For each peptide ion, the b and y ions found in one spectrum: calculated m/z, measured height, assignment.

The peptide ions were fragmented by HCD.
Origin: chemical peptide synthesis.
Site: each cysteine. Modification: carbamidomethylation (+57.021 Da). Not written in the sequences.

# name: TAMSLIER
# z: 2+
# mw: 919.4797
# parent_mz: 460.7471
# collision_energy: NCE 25
# m/z (Th)	Relative	Annotation
173.092	49	b2
175.119	5	y1
304.133	5	b3
304.162	4	y2
374.705	16	y6(2+)
391.165	3	b4
417.246	20	y3
504.249	1	b5
530.330	22	y4
617.362	79	y5
748.402	100	y6
819.439	11	y7
END

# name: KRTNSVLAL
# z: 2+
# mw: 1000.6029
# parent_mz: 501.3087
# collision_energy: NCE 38
# m/z (Th)	Relative	Annotation
132.102	90	y1
203.139	70	y2
250.651	3	b4(2+)
285.203	6	b2
294.167	11	b5(2+)
343.701	14	b6(2+)
386.251	56	b3
400.243	7	b7(2+)
435.761	5	b8(2+)
500.294	12	b4
587.326	36	b5
686.394	100	b6
799.478	57	b7
870.516	23	b8
END

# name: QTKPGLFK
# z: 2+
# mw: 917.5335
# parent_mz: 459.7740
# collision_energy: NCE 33
# m/z (Th)	Relative	Annotation
147.113	68	y1
230.114	18	b2
281.173	2	y5(2+)
294.181	47	y2
345.221	5	y6(2+)
386.721	8	b7(2+)
395.745	2	y7(2+)
407.265	6	y3
464.287	13	y4
512.283	1	b5
561.340	100	y5
625.367	2	b6
689.434	71	y6
772.435	7	b7
790.482	10	y7
END

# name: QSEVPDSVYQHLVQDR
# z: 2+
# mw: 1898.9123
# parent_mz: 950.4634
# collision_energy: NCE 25
# m/z (Th)	Relative	Annotation
175.119	14	y1
216.098	10	b2
345.140	38	b3
418.204	14	y3
444.209	52	b4
517.273	19	y4
622.823	19	y10(2+)
630.357	10	y5
656.289	10	b6
728.863	100	y12(2+)
767.416	24	y6
778.397	29	y13(2+)
842.389	5	b8
842.918	10	y14(2+)
886.434	10	y15(2+)
895.474	10	y7
1058.538	29	y8
1157.606	5	y9
1244.638	19	y10
1456.718	81	y12
END

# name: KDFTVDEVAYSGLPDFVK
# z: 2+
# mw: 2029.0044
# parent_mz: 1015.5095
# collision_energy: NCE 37
# m/z (Th)	Relative	Annotation
147.113	24	y1
244.129	30	b2
246.181	16	y2
391.198	16	b3
393.250	27	y3
492.245	12	b4
508.277	10	y4
591.314	9	b5
605.329	100	y5
706.341	12	b6
718.413	5	y6
775.435	12	y7
835.383	12	b7
862.467	16	y8
934.452	10	b8
1005.489	13	b9
1025.530	8	y9
1096.567	10	y10
1195.636	8	y11
1312.606	3	b12
1324.678	3	y12
1425.690	3	b13
1439.705	3	y13
END

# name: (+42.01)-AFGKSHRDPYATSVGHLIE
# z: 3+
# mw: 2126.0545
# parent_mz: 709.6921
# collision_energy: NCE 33
# m/z (Th)	Relative	Annotation
148.060	7	y1
261.123	8	b2
261.145	14	y2
318.145	4	b3
413.720	4	b7(2+)
428.232	2	y8(2+)
471.233	33	b8(2+)
511.287	3	y4
519.759	4	b9(2+)
533.272	6	b5
568.309	3	y5
601.291	11	b10(2+)
636.810	13	b11(2+)
651.322	2	y12(2+)
670.331	3	b6
687.333	10	b12(2+)
730.849	20	b13(2+)
780.384	11	b14(2+)
808.894	100	b15(2+)
826.432	4	b7
841.418	3	y15(2+)
877.424	23	b16(2+)
933.977	5	y17(2+)
941.459	14	b8
1186.610	3	y11
1272.612	3	b11
1616.782	4	b15
END

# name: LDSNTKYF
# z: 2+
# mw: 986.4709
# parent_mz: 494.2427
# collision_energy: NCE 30
# m/z (Th)	Relative	Annotation
166.086	48	y1
229.118	100	b2
316.150	7	b3
329.150	20	y2
380.187	4	y6(2+)
457.245	26	y3
531.241	9	b5
558.292	23	y4
659.336	5	b6
672.335	17	y5
759.367	75	y6
822.399	16	b7
874.394	65	y7
END

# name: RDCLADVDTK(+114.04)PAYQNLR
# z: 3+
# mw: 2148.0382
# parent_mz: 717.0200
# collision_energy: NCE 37
# m/z (Th)	Relative	Annotation
175.119	5	y1
272.135	3	b2
288.203	2	y2
402.246	3	y3
431.233	6	y7(2+)
432.166	3	b3
530.305	5	y4
545.250	3	b4
552.301	1	y8(2+)
616.287	6	b5
693.368	14	y5
731.314	42	b6
764.405	16	y6
830.383	6	b7
861.458	100	y7
874.407	1	b14(2+)
945.409	28	b8
1046.457	10	b9
1103.596	2	y8
1204.643	2	y9
1288.595	1	b10
1319.670	1	y10
END

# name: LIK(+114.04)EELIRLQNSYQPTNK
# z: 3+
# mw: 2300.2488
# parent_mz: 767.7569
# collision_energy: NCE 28
# m/z (Th)	Relative	Annotation
147.113	12	y1
227.175	17	b2
261.156	11	y2
459.256	22	y4
469.313	16	b3
674.852	15	y11(2+)
727.398	5	b5
731.394	10	y12(2+)
750.378	4	y6
787.936	17	y13(2+)
852.457	33	y14(2+)
916.979	72	y15(2+)
922.007	8	b14(2+)
951.453	5	y8
1038.048	100	y16(2+)
1094.590	5	y17(2+)
1192.596	5	y10
END

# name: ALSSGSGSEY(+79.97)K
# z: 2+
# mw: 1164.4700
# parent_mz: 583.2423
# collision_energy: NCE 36
# m/z (Th)	Relative	Annotation
147.113	8	y1
185.128	80	b2
272.160	12	b3
375.639	2	y6(2+)
390.142	85	y2
447.666	1	y8(2+)
519.185	18	y3
606.217	27	y4
663.239	46	y5
750.271	35	y6
807.292	68	y7
894.324	46	y8
981.356	100	y9
END

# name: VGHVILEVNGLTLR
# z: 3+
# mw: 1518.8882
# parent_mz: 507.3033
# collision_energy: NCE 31
# m/z (Th)	Relative	Annotation
175.119	29	y1
253.658	2	b5(2+)
288.203	14	y2
294.156	26	b3
374.721	8	b7(2+)
389.251	69	y3
393.224	30	b4
502.335	19	y4
506.309	38	b5
509.788	3	b10(2+)
559.356	76	y5
619.393	29	b6
673.399	100	y6
748.435	87	b7
772.468	14	y7
847.504	15	b8
901.510	4	y8
1018.568	5	b10
END

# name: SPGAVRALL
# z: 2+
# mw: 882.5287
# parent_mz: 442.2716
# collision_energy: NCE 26
# m/z (Th)	Relative	Annotation
132.102	5	y1
185.092	17	b2
242.114	6	b3
245.186	1	y2
313.151	5	b4
320.182	3	b7(2+)
376.724	10	b8(2+)
398.756	100	y8(2+)
412.219	1	b5
472.324	5	y4
571.393	15	y5
639.357	4	b7
642.430	9	y6
699.451	61	y7
752.441	5	b8
796.504	3	y8
END

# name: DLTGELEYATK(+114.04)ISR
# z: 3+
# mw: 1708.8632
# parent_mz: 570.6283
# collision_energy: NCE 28
# m/z (Th)	Relative	Annotation
175.119	7	y1
229.118	52	b2
262.151	18	y2
309.190	3	y4(2+)
330.166	10	b3
359.714	13	y5(2+)
375.235	22	y3
387.187	1	b4
395.233	7	y6(2+)
476.764	9	y7(2+)
516.230	2	b5
541.285	5	y8(2+)
597.828	18	y9(2+)
617.373	17	y4
629.314	1	b6
662.349	10	y10(2+)
690.859	37	y11(2+)
718.421	41	y5
741.383	100	y12(2+)
758.357	2	b7
789.458	46	y6
797.925	5	y13(2+)
921.420	1	b8
952.521	50	y7
1081.564	29	y8
1194.648	8	y9
END